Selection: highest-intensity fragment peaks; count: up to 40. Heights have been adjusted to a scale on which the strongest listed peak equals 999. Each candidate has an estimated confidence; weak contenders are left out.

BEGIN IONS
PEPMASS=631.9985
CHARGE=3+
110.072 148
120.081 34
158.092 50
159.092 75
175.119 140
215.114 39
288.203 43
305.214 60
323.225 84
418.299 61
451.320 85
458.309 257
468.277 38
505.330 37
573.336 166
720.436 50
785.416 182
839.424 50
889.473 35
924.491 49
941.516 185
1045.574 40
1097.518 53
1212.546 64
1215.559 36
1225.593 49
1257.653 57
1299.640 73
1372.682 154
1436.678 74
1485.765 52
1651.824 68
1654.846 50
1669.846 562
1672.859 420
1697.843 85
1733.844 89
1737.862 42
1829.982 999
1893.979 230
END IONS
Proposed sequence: (+304.21)-LSM(+15.99)WDRPDDLIGR
Confidence in the match: 99%
Modifications: a TMTpro tag on the N-terminus and oxidation on M3
Molecular formula: C76[13C]7H133N21[15N]2O25S
Mass error: -0.1 ppm
Cleavages seen: 7 of 12
Protein match: Transcription elongation regulator 1 (TCERG1, A0A9F2QBM6)
Species: Python bivittatus
Residues whose order the peaks leave open: M3-D5, P7-D8, L10-G12
Marked peaks:
mz,ion
458.309,y4
1893.979,prec
941.516,y8
785.416,y7
573.336,y5
1372.682,b9-CH4SO
175.119,y1
159.092,imm. W
1436.678,b9
418.299,b1
305.214,whole tag
1257.653,b8-CH4SO
1485.765,b10-CH4SO
158.092,y1-NH3
924.491,y8-NH3
1225.593,y10-NH3
1045.574,b6-CH4SO
215.114,y2-NH3
505.330,b2
889.473,b5-CH4SO

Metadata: Sampled organism(s): Python bivittatus. Experimental condition: material: heart ventricle tissue; mixed: pooled feeding timepoints (TMT multiplex). Proteins were digested with trypsin. Data were collected on Q Exactive HF-X. These are deconvoluted peaks, so an ion of higher charge, the precursor included, can appear at its 1+ m/z.